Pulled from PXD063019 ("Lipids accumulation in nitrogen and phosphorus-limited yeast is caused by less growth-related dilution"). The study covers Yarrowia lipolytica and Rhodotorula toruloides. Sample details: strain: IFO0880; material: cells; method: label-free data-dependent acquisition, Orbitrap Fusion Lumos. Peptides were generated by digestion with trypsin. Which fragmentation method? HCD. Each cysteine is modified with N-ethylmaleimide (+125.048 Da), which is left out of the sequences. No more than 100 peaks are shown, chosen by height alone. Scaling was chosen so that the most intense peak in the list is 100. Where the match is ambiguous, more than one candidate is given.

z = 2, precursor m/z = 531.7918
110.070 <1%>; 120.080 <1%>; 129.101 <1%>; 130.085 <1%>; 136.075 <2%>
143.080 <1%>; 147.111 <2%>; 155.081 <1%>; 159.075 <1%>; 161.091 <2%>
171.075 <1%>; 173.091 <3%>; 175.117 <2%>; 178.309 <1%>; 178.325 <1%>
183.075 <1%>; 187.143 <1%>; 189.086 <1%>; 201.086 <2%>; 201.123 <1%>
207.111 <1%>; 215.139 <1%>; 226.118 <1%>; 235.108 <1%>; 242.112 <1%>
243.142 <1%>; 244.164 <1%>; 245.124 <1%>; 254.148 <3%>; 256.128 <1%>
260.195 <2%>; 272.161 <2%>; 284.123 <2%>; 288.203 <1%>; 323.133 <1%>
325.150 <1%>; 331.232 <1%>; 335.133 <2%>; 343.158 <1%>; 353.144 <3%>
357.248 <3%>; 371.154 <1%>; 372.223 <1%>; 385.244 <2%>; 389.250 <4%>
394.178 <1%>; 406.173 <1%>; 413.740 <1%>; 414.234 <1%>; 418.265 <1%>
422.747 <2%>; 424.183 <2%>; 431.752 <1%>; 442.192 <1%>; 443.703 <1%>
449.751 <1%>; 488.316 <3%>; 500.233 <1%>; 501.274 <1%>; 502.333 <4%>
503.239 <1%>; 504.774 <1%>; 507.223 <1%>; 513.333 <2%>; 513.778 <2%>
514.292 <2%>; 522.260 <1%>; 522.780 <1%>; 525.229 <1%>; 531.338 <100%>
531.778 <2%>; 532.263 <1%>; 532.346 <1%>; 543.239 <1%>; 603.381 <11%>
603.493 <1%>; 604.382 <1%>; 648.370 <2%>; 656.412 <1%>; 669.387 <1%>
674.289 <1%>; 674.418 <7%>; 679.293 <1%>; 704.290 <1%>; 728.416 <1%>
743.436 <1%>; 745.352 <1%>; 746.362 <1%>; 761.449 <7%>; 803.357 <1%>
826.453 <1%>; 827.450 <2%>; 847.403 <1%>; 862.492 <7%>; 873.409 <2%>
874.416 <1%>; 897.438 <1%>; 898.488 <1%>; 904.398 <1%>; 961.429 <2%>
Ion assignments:
* 175.117 = y1 +R
* 288.203 = y2 +L
* 389.250 = y3 +T
* 502.333 = y4 +I
* 603.381 = y5 +T
* 674.418 = y6 +A
* 761.449 = y7 +S
* 862.492 = y8 +T
* 431.752 = y8++
* 201.086 = b2 +EA
* 372.223 = y3-NH3
* 656.412 = y6-H2O
* 743.436 = y7-H2O
* 422.747 = y8-H2O++
* 183.075 = b2-H2O
* 284.123 = b3-H2O
* 371.154 = b4-H2O
* 442.192 = b5-H2O
* 543.239 = b6-H2O
* 173.091 = a2
* 159.075 = internal SA
* 161.091 = internal TS-CO
* 171.075 = internal TS-H2O
* 187.143 = internal TI-CO
* 189.086 = internal TS
* 215.139 = internal TI
* 604.382 = y5 isotope
Best hit: EATSATITLR (99%)
Mods: none; Mass error: -2.5 ppm; Backbone bonds with an ion: 8 of 9; Measured neutral mass: 1061.569 Da; Order not fixed by the main ion series: E1-A2